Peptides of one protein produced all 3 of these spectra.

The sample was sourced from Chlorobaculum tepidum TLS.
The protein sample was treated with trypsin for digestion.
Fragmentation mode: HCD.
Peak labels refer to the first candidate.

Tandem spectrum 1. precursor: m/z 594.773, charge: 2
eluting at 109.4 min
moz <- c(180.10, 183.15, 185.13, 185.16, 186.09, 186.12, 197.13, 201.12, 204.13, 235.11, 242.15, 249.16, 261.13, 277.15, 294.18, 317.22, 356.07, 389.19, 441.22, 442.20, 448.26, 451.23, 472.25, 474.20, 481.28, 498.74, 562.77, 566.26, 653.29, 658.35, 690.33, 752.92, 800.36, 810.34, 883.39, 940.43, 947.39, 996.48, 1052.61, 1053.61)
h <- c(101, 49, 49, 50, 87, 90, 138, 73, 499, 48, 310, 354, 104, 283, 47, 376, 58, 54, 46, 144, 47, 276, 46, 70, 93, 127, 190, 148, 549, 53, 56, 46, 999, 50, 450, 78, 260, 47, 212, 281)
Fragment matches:
y3	451.23
y4	566.26
y5	653.29
y6	800.36
y7	947.39
y7(2+)	474.20
b3	242.15
b4	389.19
y7-64	883.39
y7-64(2+)	442.20
y8-64	996.48
b5-64	472.25
p-64(2+)	562.77
Ranked matches:
#1 GALM[+15.9949]FSDFER (prob. 99%)

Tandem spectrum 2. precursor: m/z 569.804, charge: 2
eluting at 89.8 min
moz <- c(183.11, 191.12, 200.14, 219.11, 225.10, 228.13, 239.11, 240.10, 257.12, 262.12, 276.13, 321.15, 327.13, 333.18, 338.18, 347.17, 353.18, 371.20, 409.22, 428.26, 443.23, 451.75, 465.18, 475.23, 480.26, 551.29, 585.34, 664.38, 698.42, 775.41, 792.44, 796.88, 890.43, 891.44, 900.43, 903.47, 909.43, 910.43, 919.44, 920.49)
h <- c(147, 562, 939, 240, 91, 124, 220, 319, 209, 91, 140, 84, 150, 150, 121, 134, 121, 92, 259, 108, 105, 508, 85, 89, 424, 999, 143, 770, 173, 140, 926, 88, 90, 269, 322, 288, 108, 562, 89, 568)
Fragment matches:
y2	338.18
y3	409.22
y4	480.26
y5	551.29
y6	664.38
y7	792.44
y8	920.49
b2	219.11
b3	347.17
b4	475.23
y2-17	321.15
y7-17	775.41
y8-17	903.47
a2	191.12
int QQ	257.12
int FQ	276.13
Ranked matches:
#1 AFQQLAAAYR (prob. 99%)

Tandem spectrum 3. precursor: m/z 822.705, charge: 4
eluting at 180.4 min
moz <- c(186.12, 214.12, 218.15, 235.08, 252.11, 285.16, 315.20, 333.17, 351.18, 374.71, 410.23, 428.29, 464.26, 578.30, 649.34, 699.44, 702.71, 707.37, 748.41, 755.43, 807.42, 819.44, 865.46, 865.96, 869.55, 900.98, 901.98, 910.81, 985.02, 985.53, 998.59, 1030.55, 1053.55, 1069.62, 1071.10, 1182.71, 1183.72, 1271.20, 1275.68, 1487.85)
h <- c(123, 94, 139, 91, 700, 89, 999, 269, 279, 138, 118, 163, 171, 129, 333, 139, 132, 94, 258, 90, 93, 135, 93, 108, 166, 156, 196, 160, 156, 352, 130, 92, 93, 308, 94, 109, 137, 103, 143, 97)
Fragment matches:
y2	218.15
y3	315.20
y4	428.29
y7	699.44
y9	869.55
y10	998.59
y11	1069.62
y12	1182.71
y15	1487.85
y22(2+)	1071.10
b2	252.11
b3	351.18
b4	464.26
b5	578.30
b6	649.34
b7	748.41
b7(2+)	374.71
b8	819.44
b8(2+)	410.23
b14	1275.68
b18(2+)	865.46
b19(2+)	900.98
b21(2+)	985.02
b22(2+)	1053.55
b22(3+)	702.71
b2-17	235.08
b3-18	333.17
b11-18	1030.55
int NV-28	186.12
int NV	214.12
int NAV	285.16
b18(2+)+i	865.96
b21(2+)+i	985.53
y12+i	1183.72
Ranked matches:
#1 HNVINAVAASAVGAHFGLAPAHIAEGLGTLLPAK (prob. 99%)

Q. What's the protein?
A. UDP-N-acetylmuramoyl-tripeptide--D-alanyl-D-alanine ligase (murF, Q8KGD0).

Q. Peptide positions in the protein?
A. GALMFSDFER (5-14), AFQQLAAAYR (102-111), HNVINAVAASAVGAHFGLAPAHIAEGLGTLLPAK (299-332).

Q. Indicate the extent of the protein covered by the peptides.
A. Sequence coverage is 11% (54 of 476 residues).